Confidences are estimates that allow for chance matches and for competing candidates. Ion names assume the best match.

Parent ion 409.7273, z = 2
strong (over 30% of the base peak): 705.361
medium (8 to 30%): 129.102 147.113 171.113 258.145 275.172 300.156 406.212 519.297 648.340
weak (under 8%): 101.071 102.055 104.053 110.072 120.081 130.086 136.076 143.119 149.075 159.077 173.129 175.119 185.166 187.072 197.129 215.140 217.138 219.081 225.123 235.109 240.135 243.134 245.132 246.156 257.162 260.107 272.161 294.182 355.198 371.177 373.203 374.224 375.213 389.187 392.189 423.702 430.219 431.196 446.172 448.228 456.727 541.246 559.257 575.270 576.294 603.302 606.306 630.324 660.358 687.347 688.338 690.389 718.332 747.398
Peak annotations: 101.071 [Q immonium]; 102.055 [E immonium]; 104.053 [M immonium]; 129.102 [y1-H2O]; 130.086 [y1-NH3]; 143.119 [a2]; 147.113 [y1]; 159.077 [internal-GE-CO]; 171.113 [b2]; 187.072 [internal-GE]; 215.140 [internal-EI-CO]; 217.138 [internal-IM-CO]; 225.123 [internal-EI-H2O]; 243.134 [internal-EI]; 245.132 [internal-IM]; 257.162 [y2-H2O]; 258.145 [y2-NH3]; 260.107 [internal-MQ]; 272.161 [a3]; 275.172 [y2]; 300.156 [b3]; 389.187 [y3-NH3]; 406.212 [y3]; 431.196 [internal-GEIM]; 519.297 [y4]; 630.324 [y5-H2O]; 648.340 [y5]; 687.347 [y6-H2O]; 688.338 [y6-NH3]; 705.361 [y6]
Peptide call: IGEIMQK
ID confidence: near certain
Share of listed intensity explained: 80%
Source protein: Transcriptional regulator PadR-like family (MMP0168, Q6M0V0)
Location: 132-138
Taxon: Methanococcus maripaludis
Precursor neutral mass: 817.440 Da

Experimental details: Species listed for the study: Nitratidesulfovibrio vulgaris str. Hildenborough and Methanococcus maripaludis S2. Sample details: treatment: monoculture; material: whole cells; medium: CCMA medium, anaerobic, 37 °C; time: stationary phase. The peptides come from proteins digested with trypsin. Tandem mass spectra were obtained on Orbitrap Exploris 480 by means of HCD fragmentation.